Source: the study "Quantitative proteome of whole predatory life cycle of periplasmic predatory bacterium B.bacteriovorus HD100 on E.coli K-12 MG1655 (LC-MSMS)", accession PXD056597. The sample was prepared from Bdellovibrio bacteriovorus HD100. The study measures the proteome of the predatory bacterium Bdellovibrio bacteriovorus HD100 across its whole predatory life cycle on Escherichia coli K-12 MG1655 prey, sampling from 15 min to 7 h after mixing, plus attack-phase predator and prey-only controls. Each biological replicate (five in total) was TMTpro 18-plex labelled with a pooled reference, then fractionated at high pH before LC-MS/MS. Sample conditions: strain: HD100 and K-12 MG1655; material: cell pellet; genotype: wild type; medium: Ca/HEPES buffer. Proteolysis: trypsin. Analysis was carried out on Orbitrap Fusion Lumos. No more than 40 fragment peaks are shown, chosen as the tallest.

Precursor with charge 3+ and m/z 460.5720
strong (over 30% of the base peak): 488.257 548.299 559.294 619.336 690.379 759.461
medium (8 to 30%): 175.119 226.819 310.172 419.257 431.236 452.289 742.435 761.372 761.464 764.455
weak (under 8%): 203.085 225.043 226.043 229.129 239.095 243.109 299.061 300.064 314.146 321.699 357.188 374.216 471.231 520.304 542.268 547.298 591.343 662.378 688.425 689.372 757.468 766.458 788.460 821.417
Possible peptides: {"[TMTpro]-NEAAMAGGGAAR": 0.99}
PTMs: a TMTpro tag on the N-terminus | Elemental formula: C49[13C]7H95N17[15N]2O19S | Precursor mass error: -0.4 ppm | Explained intensity: 62% | Bond coverage: 9 of 11 | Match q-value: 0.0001 | Taxon: Bdellovibrio bacteriovorus
Labelled peaks:
175.12 → y1
203.09 → AM internal
229.13 → y2-NH3
243.11 → AGGG internal
357.19 → y4-NH3
374.22 → y4
419.26 → b1
431.24 → y5
471.23 → y6-NH3
488.26 → y6
520.30 → a2
542.27 → y7-NH3
548.30 → b2
559.29 → y7
591.34 → a3
619.34 → b3
662.38 → a4
690.38 → b4
761.37 → y9
821.42 → b5